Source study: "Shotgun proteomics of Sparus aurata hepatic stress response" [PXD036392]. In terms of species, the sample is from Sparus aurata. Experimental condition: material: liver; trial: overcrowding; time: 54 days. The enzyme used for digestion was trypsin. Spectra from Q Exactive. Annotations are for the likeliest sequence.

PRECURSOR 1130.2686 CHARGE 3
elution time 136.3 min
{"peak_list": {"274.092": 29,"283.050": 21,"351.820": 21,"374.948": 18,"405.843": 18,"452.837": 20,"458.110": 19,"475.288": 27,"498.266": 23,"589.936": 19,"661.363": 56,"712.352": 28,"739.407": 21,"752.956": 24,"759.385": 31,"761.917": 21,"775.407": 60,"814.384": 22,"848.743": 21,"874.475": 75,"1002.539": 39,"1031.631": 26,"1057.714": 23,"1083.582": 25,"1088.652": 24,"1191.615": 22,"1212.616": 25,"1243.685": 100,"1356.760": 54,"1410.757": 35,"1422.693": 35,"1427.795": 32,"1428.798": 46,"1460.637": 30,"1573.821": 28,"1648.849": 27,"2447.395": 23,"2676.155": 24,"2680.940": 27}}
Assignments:
- 475.288: y4
- 661.363: y5
- 775.407: y6
- 874.475: y7
- 1002.539: y8
- 1243.685: y10
- 1356.760: y11
- 1427.795: y12
- 1422.693: b14
- 1648.849: b16
- 1410.757: y12-NH3
- 759.385: b15-H2O++
- 1428.798: y12 M+1
Matches: {"ASAGDSEPQNRPVLIIGQQAILQQVNWSQIK": "probable"}
Modifications: none
Formula: C148H242N44O47
Explained intensity: 50%
Protein match: Aminopeptidase like 1 (NPEPL1, A0A671YI76)
Protein positions: 10-40
Protein's organism: Sparus aurata
Observed mass: 3387.784 Da